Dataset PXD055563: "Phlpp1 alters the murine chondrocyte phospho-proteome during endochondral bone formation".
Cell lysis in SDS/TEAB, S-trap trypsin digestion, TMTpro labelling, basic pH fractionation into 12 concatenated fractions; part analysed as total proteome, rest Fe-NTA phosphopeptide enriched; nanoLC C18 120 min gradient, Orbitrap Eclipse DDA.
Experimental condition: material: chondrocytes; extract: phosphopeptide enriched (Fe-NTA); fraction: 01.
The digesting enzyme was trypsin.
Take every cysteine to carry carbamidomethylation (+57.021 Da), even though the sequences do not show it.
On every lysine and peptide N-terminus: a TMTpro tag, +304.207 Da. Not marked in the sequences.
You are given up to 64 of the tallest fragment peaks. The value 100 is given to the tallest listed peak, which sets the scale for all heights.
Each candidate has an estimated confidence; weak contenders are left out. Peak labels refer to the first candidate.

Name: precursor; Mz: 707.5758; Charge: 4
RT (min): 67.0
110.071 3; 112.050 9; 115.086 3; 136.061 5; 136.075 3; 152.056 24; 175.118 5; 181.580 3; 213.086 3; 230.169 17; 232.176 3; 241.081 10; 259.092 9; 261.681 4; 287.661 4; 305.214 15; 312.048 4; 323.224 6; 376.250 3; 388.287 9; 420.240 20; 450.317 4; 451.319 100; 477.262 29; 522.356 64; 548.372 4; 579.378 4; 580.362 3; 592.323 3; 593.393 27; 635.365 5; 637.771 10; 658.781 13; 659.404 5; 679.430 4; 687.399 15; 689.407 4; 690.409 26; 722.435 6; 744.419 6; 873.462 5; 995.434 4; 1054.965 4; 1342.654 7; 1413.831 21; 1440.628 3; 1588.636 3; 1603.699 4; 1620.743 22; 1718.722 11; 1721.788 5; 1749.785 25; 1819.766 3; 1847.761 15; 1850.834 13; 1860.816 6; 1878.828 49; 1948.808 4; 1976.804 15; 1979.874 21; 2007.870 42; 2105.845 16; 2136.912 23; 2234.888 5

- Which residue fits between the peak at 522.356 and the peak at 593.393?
  The spacing comes out at 71.037. That corresponds to alanine (A), residue mass 71.037.

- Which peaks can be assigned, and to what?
  451.32 = y(1), 522.36 = y(2), 1878.83 = b(14)-H3PO4, 2007.87 = b(15)-H3PO4, 477.26 = b(2), 593.39 = y(3), 1749.79 = b(13)-H3PO4, 2136.91 = b(16)-H3PO4, 1620.74 = b(12)-H3PO4, 420.24 = b(1), 2105.85 = b(15), 687.40 = b(4), 305.21 = tag ion, 1847.76 = b(13), 1976.80 = b(14), 1718.72 = b(12), 241.08 = internal-EE-H2O, 259.09 = internal-EE, 1342.65 = b(10)-H3PO4, 744.42 = b(5), 722.44 = y(4), 873.46 = b(6), 2234.89 = b(16), 659.40 = a(4), 261.68 = y(2)++, 1948.81 = a(14), 1603.70 = b(11), 136.08 = imm. Y, 1819.77 = a(13), 1440.63 = b(10)

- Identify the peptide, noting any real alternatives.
  DGPLGEDS(ph)ERYDEEEEAAK [confident, 99%]

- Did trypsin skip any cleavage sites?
  Missed cleavage count: 1; located after R10.